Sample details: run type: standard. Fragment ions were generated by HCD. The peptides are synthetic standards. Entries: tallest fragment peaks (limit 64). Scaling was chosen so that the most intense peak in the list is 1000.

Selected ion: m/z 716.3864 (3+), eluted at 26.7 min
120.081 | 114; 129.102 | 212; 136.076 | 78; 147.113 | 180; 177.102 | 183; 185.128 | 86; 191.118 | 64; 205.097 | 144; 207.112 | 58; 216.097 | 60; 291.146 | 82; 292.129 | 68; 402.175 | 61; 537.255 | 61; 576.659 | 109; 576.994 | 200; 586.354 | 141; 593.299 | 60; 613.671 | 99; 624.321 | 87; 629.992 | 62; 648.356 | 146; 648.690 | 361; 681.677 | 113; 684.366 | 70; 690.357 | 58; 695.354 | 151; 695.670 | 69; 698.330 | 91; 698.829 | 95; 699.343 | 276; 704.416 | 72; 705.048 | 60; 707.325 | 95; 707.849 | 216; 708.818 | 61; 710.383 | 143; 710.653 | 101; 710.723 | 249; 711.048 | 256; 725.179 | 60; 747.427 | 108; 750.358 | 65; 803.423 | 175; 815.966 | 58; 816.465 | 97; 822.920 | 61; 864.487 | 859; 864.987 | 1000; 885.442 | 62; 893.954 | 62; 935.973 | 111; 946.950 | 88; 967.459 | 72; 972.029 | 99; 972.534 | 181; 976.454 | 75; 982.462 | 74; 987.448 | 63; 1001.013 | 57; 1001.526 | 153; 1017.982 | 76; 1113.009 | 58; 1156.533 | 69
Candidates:
* GFSQPHSHAQALRQLQTLK, probability 0.90
Mods: none | Explained intensity: 48% | Backbone bonds with an ion: 7 of 18 | Residues whose order the peaks leave open: G1-F2, S7-Q16, T17-L18
Fragment ions: y1 at 147.11 | y13^2+ at 747.43 | y14^2+ at 815.97 | y15^2+ at 864.49 | y17^2+ at 972.03 | y17^3+ at 648.36 | b2 at 205.10 | b3 at 292.13 | b16^2+ at 893.95 | b18^2+ at 1001.01 | y1-18 at 129.10 | b4-18 at 402.18 | b16-17^2+ at 885.44 | b17-17^2+ at 935.97 | a2 at 177.10 | precursor-18^3+ at 710.38 | precursor-17^3+ at 710.72 | immonium F at 120.08 | y14^2+ isotope at 816.47 | y15^2+ isotope at 864.99 | y17^2+ isotope at 972.53